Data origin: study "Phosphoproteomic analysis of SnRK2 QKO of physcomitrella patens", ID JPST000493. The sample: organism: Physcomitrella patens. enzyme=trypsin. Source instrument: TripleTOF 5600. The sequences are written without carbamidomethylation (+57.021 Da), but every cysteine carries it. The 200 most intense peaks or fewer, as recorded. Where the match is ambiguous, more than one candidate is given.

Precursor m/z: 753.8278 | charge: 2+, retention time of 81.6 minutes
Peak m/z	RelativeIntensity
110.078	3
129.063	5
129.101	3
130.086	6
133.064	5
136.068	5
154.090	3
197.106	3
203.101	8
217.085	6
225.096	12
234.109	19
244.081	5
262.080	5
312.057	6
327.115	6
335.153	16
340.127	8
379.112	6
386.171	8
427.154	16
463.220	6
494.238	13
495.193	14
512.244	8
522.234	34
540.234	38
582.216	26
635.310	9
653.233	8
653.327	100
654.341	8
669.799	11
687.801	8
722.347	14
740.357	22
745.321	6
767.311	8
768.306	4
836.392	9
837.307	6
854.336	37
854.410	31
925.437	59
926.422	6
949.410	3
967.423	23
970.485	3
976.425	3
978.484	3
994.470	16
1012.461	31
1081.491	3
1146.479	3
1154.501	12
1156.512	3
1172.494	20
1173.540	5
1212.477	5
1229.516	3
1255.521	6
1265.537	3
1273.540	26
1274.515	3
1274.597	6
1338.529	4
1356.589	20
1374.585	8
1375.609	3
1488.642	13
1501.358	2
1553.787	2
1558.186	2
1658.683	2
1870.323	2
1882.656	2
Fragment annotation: 234.109 is y2 | 335.153 is y3 | 495.193 is y4 | 582.216 is y5 | 767.311 is y7 | 854.336 is y8 | 967.423 is y9 | 225.096 is b2 | 340.127 is b3 | 427.154 is b4 | 540.234 is b5 | 653.327 is b6 | 740.357 is b7 | 854.410 is b8 | 925.437 is b9 | 463.220 is b9 2+ | 1012.461 is b10 | 1172.494 is b11 | 1273.540 is b12 | 1374.585 is b13 | 687.801 is b13 2+ | 217.085 is y2-NH3 | 837.307 is y8-NH3 | 949.410 is y9-H2O | 1265.537 is y12-NH3 | 522.234 is b5-H2O | 635.310 is b6-H2O | 722.347 is b7-H2O | 836.392 is b8-H2O | 994.470 is b10-H2O | 1154.501 is b11-H2O | 1255.521 is b12-H2O | 1356.589 is b13-H2O | 197.106 is a2 | 512.244 is a5 | 745.321 is parent-NH3 2+ | 203.101 is int TT
Potential peptides:
1. HSDSIISNASCTTN, 0.99
Modified residues: only the fixed ones; Calculated monoisotopic mass: 1505.6416 Da; Precursor mass error: -0.4 ppm; Intensity explained: 79%; Precursor neutral mass: 1505.641 Da; Peptide ends: one end was not made by the enzyme